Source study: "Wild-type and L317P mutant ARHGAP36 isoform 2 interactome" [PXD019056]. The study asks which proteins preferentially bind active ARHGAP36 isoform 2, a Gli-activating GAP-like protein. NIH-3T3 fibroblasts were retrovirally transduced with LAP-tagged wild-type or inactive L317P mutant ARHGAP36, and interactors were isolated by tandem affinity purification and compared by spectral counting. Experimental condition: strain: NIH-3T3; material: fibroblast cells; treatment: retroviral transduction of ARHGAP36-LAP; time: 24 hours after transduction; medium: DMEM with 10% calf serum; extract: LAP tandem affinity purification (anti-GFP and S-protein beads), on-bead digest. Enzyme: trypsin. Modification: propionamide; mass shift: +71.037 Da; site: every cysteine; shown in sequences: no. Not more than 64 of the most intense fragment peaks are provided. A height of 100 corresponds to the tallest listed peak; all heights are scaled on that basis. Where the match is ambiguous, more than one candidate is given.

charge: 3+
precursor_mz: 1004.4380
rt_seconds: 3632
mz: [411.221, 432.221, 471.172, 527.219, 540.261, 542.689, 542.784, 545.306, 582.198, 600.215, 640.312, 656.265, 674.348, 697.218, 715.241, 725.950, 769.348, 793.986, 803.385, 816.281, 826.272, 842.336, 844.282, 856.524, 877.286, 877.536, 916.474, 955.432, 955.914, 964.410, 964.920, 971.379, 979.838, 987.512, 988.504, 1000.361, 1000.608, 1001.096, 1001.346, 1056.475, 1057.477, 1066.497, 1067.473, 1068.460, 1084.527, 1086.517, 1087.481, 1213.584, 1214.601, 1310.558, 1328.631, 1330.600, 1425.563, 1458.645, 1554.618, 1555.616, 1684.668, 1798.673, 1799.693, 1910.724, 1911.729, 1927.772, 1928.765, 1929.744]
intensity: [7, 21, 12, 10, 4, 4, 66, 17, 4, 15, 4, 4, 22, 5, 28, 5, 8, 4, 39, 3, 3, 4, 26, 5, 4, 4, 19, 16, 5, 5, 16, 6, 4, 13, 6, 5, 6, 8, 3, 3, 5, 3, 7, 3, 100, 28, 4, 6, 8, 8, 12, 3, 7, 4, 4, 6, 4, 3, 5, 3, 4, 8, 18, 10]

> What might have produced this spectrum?
LPQWDEWEPEDEEDEPALEELEQR, very high

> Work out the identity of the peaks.
411.221,int. EPAL
432.221,y3+
471.172,int. EPED
542.784,y9++
545.306,y4+
600.215,int. PEDEE
640.312,b5+
656.265,int. PQWDE
674.348,y5+
715.241,int. PEDEED
769.348,b6+
803.385,y6+
916.474,y7+
955.432,b7+
955.914,y16-NH3++
964.410,y16++
987.512,y8+
1213.584,y10+
1310.558,b10+
1328.631,y11+
1554.618,b12+
1555.616,b12+ iso1
1798.673,b14+
1910.724,b15-NH3+
1911.729,b15-NH3+ iso1
1927.772,b15+
1928.765,b15+ iso1

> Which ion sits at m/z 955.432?
At m/z 955.432 the ion is b7+, which denotes the first 7 residues (LPQWDEW), charge 1+.

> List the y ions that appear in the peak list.
y3, y4, y5, y6, y7, y8, y9, y10, y11 and y16.

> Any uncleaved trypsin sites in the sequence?
The peptide contains none.